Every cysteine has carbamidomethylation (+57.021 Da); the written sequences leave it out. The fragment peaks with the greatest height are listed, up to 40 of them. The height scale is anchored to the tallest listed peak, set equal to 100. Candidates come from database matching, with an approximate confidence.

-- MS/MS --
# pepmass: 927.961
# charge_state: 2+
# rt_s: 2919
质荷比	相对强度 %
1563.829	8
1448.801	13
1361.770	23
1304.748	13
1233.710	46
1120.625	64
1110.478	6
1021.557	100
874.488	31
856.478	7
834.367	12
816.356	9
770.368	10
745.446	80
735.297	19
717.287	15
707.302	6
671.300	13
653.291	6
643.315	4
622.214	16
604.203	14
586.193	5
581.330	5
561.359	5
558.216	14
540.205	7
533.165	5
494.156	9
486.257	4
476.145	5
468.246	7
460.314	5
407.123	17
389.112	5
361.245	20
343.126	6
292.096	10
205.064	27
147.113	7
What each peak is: 1021.557 is y9, 745.446 is y7, 1120.625 is y10, 1233.710 is y11, 874.488 is y8, 205.064 is b2, 1361.770 is y13, 361.245 is y3, 735.297 is b8, 407.123 is b4, 622.214 is b7, 717.287 is b8-H2O, 604.203 is b7-H2O, 558.216 is b7-CH4SO, 671.300 is b8-CH4SO, 1448.801 is y14, 1304.748 is y12, 834.367 is b9, 770.368 is b9-CH4SO, 292.096 is b3, 494.156 is b5, 816.356 is b9-H2O, 1563.829 is y15, 856.478 is y8-H2O, 147.113 is y1, 1110.478 is b11, 707.302 is a8, 343.126 is b4-CH4SO, 460.314 is y4, 389.112 is b4-H2O, 476.145 is b5-H2O, 561.359 is y5, 533.165 is b6-H2O, 486.257 is int. PSTVT
First choice: M(+15.99)GSDSGALVFEPSTVTIK
Confidence in the match: 99%
Not ruled out: -
Chemical formula: C80H131N19O29S; Share of listed intensity explained: 95%; Bond coverage: 14 of 17; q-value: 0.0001; From protein: Plastocyanin (petE, P21697); Order not shown by the fragments: M1-G2, P12-S13, T16-I17

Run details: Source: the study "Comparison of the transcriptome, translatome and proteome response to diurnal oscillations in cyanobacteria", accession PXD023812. The sample was obtained from Synechocystis sp. PCC 6803 substr. GT-I. The sample: strain: PCC 6803 substrain GT-I; material: cells; medium: BG-11; setting: turbidostat photobioreactor, artificial day-night light regime, 7% CO2. Protease for the digest: trypsin. Fragmentation by HCD; spectra measured on Q Exactive HF.